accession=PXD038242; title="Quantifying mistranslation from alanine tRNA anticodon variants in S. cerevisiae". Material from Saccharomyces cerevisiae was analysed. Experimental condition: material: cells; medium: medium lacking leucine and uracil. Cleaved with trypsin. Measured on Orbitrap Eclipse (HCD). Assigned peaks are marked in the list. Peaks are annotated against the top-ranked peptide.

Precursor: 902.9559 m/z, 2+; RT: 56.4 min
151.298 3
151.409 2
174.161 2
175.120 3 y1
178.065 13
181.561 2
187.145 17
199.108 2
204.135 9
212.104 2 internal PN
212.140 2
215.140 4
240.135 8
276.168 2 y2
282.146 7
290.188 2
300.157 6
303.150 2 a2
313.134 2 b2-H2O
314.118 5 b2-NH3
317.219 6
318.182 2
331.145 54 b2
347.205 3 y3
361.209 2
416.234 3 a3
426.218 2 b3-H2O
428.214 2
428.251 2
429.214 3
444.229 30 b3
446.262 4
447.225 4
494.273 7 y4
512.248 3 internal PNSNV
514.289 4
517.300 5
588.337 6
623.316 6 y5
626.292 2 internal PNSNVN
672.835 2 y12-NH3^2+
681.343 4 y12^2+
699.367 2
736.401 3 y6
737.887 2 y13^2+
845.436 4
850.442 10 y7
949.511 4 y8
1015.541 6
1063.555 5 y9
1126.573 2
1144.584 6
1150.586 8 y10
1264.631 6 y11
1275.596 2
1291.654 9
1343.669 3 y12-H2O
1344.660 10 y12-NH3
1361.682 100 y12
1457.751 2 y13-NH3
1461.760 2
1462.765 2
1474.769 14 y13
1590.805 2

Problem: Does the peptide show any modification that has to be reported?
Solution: Modified: yes (carbamidomethylation on C1 and acetylation on K2).

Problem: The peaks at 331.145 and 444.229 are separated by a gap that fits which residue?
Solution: The gap comes to 113.084. The residue that fits is leucine or isoleucine (L/I), residue mass 113.084.

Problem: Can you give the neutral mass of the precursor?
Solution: In daltons, 1803.897, from (m/z − 1.00728) × 2.

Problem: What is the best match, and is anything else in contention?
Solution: C(cam)K(ac)LPNSNVNIEFATR
Confidence: 98%

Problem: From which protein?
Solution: Non-selective voltage-gated ion channel 1 (POR1, P04840), residues 210 to 224.